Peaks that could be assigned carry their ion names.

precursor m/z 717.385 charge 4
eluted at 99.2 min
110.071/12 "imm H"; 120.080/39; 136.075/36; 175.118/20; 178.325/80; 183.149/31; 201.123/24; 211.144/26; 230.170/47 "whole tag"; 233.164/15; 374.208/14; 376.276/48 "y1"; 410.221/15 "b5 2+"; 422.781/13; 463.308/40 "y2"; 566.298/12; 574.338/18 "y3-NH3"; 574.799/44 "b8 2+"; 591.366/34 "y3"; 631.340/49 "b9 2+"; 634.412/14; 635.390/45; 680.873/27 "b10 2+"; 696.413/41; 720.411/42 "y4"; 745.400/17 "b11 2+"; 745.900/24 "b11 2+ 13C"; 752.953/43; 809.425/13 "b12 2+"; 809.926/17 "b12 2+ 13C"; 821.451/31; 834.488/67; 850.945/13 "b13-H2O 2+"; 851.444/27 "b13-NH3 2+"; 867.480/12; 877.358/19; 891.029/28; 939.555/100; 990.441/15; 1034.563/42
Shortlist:
1. [+229.1629]-HLSDHLSELVEQTLSDLEQSK[+229.1629] (very high, 99%)
Formula: C118[13C]8H206N30[15N]2O43 | Cleavages seen: 10 of 20 | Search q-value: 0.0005 | Protein: U5 small nuclear ribonucleoprotein 200 kDa helicase (SNRNP200, O75643) | Location: 1780-1800 | Organism: Homo sapiens

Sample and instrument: The sample material stems from Homo sapiens. Conditions of this sample: material: cultured cells. Digestion protease: trypsin. The mass spectrometer used was Orbitrap Fusion Lumos, with HCD as the fragmentation method.